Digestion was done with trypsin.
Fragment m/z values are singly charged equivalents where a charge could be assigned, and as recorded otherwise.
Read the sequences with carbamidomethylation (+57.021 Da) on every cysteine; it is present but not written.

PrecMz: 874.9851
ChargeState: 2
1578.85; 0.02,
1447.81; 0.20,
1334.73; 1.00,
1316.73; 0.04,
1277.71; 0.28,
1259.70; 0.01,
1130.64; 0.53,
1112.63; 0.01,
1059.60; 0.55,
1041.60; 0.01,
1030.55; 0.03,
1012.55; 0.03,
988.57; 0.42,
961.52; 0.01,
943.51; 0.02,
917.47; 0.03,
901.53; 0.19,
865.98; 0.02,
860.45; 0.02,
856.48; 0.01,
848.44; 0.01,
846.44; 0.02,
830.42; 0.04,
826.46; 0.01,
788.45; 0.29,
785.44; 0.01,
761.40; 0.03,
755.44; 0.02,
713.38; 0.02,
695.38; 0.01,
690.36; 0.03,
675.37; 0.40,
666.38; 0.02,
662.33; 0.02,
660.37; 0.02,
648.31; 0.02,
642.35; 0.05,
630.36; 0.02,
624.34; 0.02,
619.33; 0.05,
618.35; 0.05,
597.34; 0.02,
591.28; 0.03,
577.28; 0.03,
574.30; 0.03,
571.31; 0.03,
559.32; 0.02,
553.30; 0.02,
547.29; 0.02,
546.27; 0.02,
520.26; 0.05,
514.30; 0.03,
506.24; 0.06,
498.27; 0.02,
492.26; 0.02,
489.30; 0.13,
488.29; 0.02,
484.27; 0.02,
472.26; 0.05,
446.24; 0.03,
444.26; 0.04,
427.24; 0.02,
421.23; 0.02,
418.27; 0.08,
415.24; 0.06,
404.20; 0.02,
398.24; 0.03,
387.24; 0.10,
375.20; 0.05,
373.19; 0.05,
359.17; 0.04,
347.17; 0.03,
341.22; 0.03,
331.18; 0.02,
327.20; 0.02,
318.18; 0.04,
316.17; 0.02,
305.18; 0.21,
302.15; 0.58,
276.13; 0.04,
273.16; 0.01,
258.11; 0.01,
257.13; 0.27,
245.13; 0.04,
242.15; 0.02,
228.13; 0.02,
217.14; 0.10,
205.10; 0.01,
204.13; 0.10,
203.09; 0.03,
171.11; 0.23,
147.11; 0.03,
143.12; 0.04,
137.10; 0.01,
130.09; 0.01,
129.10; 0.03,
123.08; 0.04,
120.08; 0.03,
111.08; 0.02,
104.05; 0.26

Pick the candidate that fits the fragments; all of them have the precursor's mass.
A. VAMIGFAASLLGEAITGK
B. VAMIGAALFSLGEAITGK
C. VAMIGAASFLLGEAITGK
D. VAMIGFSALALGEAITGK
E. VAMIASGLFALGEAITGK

VAMIGFAASLLGEAITGK, listed as A. Matched b and y ions stand at 25 for A, 17 for B, 19 for C, 19 for D and 15 for E.

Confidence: firm
Assignments: 1334.73 y14, 302.15 b3, 1059.60 y11, 1130.64 y12, 988.57 y10, 675.37 y7, 788.45 y8, 1277.71 y13, 104.05 immonium M, 171.11 b2, 305.18 y3, 1447.81 y15, 901.53 y9, 489.30 y5, 387.24 a4, 204.13 y2, 217.14 internal-MI-CO, 418.27 y4, 415.24 b4, 619.33 b6, 618.35 y6, 373.19 internal-AMIG, 472.26 b5, 318.18 internal-IGF, 830.42 b9-H2O, 143.12 a2, 444.26 a5, 245.13 internal-MI, 276.13 internal-GFA, 1316.73 y14-H2O, 120.08 immonium F, 690.36 b7, 761.40 b8, 147.11 y1, 129.10 y1-H2O, 347.17 internal-GFAA, 203.09 internal-AM, 1578.85 y16, 943.51 b10-H2O, 865.98 precursor-H2O++, 316.17 internal-AMI, 1259.70 y13-H2O, 848.44 b9, 130.09 y1-NH3, 1112.63 y12-H2O, 1041.60 y11-H2O, 258.11 internal-GEA, 961.52 b10, 205.10 internal-GF